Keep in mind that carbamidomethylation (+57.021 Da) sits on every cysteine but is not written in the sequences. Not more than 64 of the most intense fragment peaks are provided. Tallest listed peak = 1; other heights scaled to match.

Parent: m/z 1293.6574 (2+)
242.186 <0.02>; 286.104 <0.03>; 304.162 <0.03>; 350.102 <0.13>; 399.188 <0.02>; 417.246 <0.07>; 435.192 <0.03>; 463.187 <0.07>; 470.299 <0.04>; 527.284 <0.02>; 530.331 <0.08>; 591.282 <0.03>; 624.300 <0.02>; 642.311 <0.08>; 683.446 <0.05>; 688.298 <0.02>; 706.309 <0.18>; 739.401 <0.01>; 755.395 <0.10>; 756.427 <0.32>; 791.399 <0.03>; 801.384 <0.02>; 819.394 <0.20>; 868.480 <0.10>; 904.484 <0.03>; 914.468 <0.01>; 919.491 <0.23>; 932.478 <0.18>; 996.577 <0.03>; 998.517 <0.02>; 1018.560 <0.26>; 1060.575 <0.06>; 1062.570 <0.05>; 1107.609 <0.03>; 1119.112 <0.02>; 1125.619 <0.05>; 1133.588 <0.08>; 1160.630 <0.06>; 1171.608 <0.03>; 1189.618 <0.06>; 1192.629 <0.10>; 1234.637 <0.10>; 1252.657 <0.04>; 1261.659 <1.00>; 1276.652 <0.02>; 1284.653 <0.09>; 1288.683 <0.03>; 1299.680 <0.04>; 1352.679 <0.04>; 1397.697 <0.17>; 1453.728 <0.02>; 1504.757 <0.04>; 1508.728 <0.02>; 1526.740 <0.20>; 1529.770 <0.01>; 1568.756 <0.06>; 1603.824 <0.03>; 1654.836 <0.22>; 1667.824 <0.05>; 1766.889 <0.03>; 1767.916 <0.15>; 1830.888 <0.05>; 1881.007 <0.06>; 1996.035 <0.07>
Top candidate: SDM[Oxidation]LKDIIKEYTDVYPEIIER
How sure: 99%
Source protein: Melanoma-associated antigen D2 (MAGED2, Q9UNF1)
Species: Homo sapiens
Order taken from the database: S1-D2, P16-E17, E20-R21
Explained peaks: 242.186 internal LK, 286.104 b3-CH4SO, 304.162 y2, 350.102 b3, 399.188 b4-CH4SO, 417.246 y3, 435.192 a4, 463.187 b4, 470.299 internal LKDI, 527.284 b5-CH4SO, 530.331 y4, 591.282 b5, 642.311 b6-CH4SO, 688.298 b6-H2O, 706.309 b6, 739.401 y6-NH3, 755.395 b7-CH4SO, 756.427 y6, 791.399 a7, 801.384 b7-H2O, 819.394 b7, 868.480 b8-CH4SO, 904.484 a8, 914.468 b8-H2O, 919.491 y7, 932.478 b8, 996.577 b9-CH4SO, 998.517 y16++, 1018.560 y8, 1060.575 b9, 1062.570 y17++, 1119.112 y18++, 1125.619 b10-CH4SO, 1133.588 y9, 1160.630 y19-CH4SO++, 1171.608 b10-H2O, 1189.618 b10, 1192.629 y19++, 1234.637 y10, 1261.659 precursor-CH4SO++, 1284.653 precursor-H2O++, 1288.683 b11-CH4SO, 1352.679 b11, 1397.697 y11, 1453.728 b12, 1504.757 b13-CH4SO, 1508.728 y12-H2O, 1526.740 y12, 1568.756 b13, 1603.824 b14-CH4SO, 1654.836 y13, 1667.824 b14, 1766.889 b15-CH4SO, 1767.916 y14, 1830.888 b15, 1881.007 y15, 1996.035 y16

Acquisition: The sample is from Homo sapiens. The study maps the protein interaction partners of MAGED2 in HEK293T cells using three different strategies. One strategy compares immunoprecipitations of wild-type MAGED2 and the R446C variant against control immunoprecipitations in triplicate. The sample: strain: HEK293T; material: cells; treatment: MAGED2 wild type bait; genotype: MAGED2 wild type. The protease here was trypsin. Fragmentation = HCD.